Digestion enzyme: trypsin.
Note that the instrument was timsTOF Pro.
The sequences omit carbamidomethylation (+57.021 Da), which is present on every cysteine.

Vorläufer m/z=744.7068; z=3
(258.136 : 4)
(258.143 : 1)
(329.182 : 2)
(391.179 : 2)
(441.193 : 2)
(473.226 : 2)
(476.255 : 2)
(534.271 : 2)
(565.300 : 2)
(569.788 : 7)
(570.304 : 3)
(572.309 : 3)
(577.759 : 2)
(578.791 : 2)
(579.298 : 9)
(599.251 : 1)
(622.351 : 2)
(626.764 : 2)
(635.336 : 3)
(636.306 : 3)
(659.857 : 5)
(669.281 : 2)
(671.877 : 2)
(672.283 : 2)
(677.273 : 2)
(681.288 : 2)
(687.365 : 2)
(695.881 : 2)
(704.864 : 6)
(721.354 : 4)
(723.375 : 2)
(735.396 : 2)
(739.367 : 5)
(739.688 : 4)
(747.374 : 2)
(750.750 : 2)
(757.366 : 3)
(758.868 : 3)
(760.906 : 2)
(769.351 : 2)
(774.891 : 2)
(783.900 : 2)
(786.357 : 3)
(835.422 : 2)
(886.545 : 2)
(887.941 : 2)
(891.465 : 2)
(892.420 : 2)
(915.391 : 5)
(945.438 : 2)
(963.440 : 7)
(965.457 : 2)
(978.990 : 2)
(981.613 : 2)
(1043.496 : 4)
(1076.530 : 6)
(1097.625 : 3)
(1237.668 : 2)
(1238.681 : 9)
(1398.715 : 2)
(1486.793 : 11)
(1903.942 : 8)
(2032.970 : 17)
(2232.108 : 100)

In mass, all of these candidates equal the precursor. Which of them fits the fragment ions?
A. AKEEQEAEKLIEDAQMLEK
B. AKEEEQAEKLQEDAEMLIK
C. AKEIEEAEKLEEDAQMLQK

A, sequence AKEEQEAEKLIEDAQMLEK. Matches (b and y ions) = 14 for A, 9 for B and 4 for C.

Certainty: firm, 99%
Identified fragments:
- 258.143: y2-H2O
- 329.182: b3
- 441.193: b4-NH3
- 473.226: y8-H2O²⁺
- 569.788: b10-H2O²⁺
- 578.791: b10²⁺
- 635.336: b11²⁺
- 757.366: b13²⁺
- 769.351: b7-NH3
- 783.900: b14-H2O²⁺
- 786.357: b7
- 887.941: y15²⁺
- 915.391: b8
- 945.438: y8-H2O
- 963.440: y8
- 978.990: b17²⁺
- 1043.496: b9
- 1076.530: y9
- 1398.715: b12
- 1903.942: y16
- 2032.970: y17
- 2232.108: parent